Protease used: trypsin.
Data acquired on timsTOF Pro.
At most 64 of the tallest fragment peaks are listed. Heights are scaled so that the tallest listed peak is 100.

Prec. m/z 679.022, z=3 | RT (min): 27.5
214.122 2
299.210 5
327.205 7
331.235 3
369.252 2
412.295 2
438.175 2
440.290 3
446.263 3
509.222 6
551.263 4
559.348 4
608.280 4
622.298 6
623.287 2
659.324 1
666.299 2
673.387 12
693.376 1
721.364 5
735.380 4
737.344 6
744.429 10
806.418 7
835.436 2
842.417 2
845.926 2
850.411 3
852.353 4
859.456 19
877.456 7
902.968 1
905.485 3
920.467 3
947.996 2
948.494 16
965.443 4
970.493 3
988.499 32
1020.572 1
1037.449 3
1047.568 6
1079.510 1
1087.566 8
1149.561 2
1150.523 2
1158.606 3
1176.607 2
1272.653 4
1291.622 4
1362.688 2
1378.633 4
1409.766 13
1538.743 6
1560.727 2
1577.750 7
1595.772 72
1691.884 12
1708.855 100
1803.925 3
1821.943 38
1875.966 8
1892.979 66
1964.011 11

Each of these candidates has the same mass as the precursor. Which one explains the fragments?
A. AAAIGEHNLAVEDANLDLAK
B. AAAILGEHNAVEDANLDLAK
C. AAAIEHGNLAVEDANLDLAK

The answer is B, AAAILGEHNAVEDANLDLAK. The b and y ion matches total 22 for A, 24 for B and 22 for C.

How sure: 99%
Peaks accounted for: 214.122 (b3), 299.210 (a4), 327.205 (b4), 331.235 (y3), 369.252 (int AAIL), 412.295 (a5), 438.175 (int GEHN), 440.290 (b5), 446.263 (y4), 559.348 (y5), 673.387 (y6), 744.429 (y7), 845.926 (y16-H2O(2+)), 859.456 (y8), 877.456 (b9), 902.968 (y17-NH3(2+)), 948.494 (b10), 970.493 (y9-H2O), 988.499 (y9), 1047.568 (b11), 1087.566 (y10), 1158.606 (y11), 1176.607 (b12), 1272.653 (y12), 1291.622 (b13), 1538.743 (y14), 1577.750 (y15-H2O), 1595.772 (y15), 1708.855 (y16), 1803.925 (y17-H2O), 1821.943 (y17), 1875.966 (y18-NH3), 1892.979 (y18), 1964.011 (y19)